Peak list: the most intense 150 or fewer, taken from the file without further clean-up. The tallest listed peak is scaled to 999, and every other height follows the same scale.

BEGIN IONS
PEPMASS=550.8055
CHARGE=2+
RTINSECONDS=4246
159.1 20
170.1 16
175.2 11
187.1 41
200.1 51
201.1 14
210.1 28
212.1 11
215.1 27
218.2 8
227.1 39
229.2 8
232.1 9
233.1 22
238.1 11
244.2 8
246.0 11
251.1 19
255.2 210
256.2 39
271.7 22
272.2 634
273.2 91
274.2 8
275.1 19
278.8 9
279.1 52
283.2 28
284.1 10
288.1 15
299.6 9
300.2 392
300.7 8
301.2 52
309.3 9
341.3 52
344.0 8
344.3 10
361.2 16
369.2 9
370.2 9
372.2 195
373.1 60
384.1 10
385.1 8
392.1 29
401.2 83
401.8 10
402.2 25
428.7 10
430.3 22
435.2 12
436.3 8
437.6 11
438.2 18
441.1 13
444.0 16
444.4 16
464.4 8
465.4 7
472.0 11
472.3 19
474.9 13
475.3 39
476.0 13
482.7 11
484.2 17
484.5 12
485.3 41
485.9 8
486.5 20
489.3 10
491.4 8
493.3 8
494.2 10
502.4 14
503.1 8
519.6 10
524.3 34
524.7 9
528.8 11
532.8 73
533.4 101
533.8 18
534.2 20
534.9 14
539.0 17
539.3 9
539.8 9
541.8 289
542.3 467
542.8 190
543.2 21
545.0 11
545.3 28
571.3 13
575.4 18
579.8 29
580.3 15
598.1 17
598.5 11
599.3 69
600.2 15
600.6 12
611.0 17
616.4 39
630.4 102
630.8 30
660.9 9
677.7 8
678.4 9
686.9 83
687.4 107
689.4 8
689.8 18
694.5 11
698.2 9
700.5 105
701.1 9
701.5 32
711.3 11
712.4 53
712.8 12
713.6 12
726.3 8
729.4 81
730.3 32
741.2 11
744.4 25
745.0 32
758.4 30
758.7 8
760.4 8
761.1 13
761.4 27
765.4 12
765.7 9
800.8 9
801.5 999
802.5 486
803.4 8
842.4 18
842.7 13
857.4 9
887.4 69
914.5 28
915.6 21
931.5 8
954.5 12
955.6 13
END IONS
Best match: WITTNLPGAK (prob. 99%)
Molecular formula: C51H81N13O14 | Bond coverage: 5 of 9 | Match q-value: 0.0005 | Source protein: methionine synthase (AB1Y20_000608, A0AB34K906) | Organism: Prymnesium parvum | Order not shown by the fragments: T4-N5, P7-K10
Interpreted peaks:
| m/z | ion |
|---|---|
| 372.2 | y4 |
| 485.3 | y5 |
| 700.5 | y7 |
| 801.5 | y8 |
| 914.5 | y9 |
| 300.2 | b2 |
| 401.2 | b3 |
| 616.4 | b5 |
| 729.4 | b6 |
| 200.1 | y2-H2O |
| 712.4 | b6-NH3 |
| 272.2 | a2 |
| 542.3 | prec-H2O++ |
| 373.1 | y4 M+1 |
| 730.3 | b6 M+1 |
| 802.5 | y8 M+1 |
| 915.6 | y9 M+1 |

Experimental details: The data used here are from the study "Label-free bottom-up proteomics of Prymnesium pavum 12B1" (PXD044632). The sample under study is from Prymnesium parvum. The sample: strain: 12B1; material: lyophilized cell pellet; extract: tryptic peptides (urea/SDS lysate). Cleaved with trypsin. Recorded with CID fragmentation (instrument: Orbitrap Fusion). Fragment masses are of low resolution, good to about 0.5 m/z.